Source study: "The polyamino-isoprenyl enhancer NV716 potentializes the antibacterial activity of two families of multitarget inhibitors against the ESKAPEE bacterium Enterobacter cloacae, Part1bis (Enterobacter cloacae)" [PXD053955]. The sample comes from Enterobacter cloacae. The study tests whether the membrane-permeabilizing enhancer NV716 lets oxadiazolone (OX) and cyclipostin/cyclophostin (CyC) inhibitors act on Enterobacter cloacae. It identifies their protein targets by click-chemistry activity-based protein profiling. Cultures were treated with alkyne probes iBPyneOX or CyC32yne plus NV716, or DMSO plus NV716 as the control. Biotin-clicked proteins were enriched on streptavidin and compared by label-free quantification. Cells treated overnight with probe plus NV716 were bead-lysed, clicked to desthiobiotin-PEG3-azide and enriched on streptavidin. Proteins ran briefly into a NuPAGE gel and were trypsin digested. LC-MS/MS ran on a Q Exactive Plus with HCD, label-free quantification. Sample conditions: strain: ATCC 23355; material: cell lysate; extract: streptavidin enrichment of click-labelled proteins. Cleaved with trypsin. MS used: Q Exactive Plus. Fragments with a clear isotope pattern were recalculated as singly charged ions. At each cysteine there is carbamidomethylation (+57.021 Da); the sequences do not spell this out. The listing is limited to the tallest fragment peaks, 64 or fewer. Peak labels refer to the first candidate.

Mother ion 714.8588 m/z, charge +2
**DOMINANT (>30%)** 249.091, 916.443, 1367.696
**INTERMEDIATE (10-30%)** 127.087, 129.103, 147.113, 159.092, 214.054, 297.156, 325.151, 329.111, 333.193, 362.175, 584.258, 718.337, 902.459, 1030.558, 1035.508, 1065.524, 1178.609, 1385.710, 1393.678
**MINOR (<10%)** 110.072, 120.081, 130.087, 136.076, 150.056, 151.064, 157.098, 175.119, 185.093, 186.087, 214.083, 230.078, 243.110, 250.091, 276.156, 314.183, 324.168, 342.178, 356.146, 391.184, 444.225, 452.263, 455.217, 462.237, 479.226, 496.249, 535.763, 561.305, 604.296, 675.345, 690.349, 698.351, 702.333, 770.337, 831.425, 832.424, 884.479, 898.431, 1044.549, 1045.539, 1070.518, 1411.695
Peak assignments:
129.103 y1-H2O
130.087 y1-NH3
147.113 y1
159.092 W immonium
186.087 b2
243.110 b3
297.156 b6-NH3^2
314.183 a4
324.168 b4-H2O
325.151 b4-NH3
333.193 y2
342.178 b4
356.146 PEE internal
444.225 y3-H2O
455.217 PEEV internal
462.237 y3
496.249 b5-NH3
535.763 y8-NH3^2
561.305 y4
584.258 PEEVE internal
690.349 y5
770.337 PEEVEW internal
898.431 y7-H2O
916.443 y7
1070.518 y8-NH3
Interpretation: QGGVK(carb)PEEVEWK 0.90
Formula: C63H97N17O21
Calculated monoisotopic mass: 1427.7045 Da
Precursor mass error: -1.0 ppm
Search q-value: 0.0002
Neutral mass: 1427.703 Da
Order not shown by the fragments: Q1-G2, P6-E7